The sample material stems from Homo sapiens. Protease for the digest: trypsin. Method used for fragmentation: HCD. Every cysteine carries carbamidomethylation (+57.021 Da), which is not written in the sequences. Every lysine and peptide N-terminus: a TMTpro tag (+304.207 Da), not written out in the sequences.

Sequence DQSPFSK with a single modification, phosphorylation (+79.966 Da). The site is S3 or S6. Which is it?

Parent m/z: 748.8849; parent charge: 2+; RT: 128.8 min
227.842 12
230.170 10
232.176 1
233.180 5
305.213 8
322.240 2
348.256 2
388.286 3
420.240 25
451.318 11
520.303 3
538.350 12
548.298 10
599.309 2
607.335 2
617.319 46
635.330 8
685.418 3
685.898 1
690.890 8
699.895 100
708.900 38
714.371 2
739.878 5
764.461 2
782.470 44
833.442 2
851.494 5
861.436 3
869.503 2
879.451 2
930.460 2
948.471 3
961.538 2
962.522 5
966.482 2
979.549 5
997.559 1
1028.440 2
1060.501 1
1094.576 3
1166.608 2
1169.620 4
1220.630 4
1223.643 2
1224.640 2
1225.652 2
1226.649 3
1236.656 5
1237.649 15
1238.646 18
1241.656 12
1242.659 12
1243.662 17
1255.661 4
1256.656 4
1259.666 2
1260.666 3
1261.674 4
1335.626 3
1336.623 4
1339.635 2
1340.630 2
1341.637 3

When tested against y2 at 538.350, y3 at 685.418 and y4 at 782.470, the placement at S3 holds and the placement at S6 does not. site: S3 | peptide: DQS[+79.9663]PFSK.

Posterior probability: 99%
Fragment annotation: 305.213 [tag ion] | 420.240 [b1] | 451.318 [y1] | 520.303 [a2] | 538.350 [y2] | 548.298 [b2] | 617.319 [b3-H3PO4] | 685.418 [y3] | 699.895 [p-H3PO4^2] | 714.371 [b4-H3PO4] | 739.878 [p-H2O^2] | 764.461 [y4-H2O] | 782.470 [y4] | 851.494 [y5-H3PO4] | 861.436 [b5-H3PO4] | 948.471 [b6-H3PO4] | 979.549 [y6-H3PO4] | 1028.440 [b6-H2O] | 1060.501 [y6-NH3]